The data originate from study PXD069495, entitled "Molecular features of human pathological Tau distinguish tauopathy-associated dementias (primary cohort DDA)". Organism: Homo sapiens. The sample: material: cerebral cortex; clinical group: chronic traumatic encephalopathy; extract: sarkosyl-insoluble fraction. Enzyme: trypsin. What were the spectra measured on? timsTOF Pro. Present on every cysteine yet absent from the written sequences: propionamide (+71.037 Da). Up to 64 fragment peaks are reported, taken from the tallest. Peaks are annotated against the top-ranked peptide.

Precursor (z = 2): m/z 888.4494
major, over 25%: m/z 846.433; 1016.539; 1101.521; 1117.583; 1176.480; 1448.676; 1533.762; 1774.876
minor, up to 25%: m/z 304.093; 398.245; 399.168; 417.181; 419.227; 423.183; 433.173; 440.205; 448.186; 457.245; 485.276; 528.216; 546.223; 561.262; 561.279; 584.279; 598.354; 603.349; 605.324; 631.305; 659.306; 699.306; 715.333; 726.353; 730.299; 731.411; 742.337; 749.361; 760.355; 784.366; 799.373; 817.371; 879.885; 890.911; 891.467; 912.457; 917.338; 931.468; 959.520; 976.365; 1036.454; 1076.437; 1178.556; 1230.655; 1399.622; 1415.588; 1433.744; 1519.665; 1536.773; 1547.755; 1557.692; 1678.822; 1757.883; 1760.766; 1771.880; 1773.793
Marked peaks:
m/z 603.349: y5
m/z 731.411: y6 +Q
m/z 846.433: y7 +D
m/z 959.520: y8 +I
m/z 1016.539: y9 +G
m/z 1117.583: y10 +T
m/z 1230.655: y11 +L
m/z 1533.762: y13 +CE
m/z 417.181: b3 +EIC
m/z 546.223: b4 +E
m/z 659.306: b5 +L
m/z 760.355: b6 +T
m/z 817.371: b7 +G
m/z 399.168: b3-H2O
m/z 528.216: b4-H2O
m/z 742.337: b6-H2O
m/z 799.373: b7-H2O
m/z 912.457: b8-H2O
Candidates:
#1 EICELTGIDQSVLER - 99%
Mods: only the fixed ones
Formula: C74H126N20O28S
Monoisotopic mass: 1774.8771 Da
Backbone bonds with an ion: 9 of 14
Protein match: Unconventional myosin-Ib (MYO1B, O43795)
Species: Homo sapiens
Order taken from the database: E1-I2, S11-R15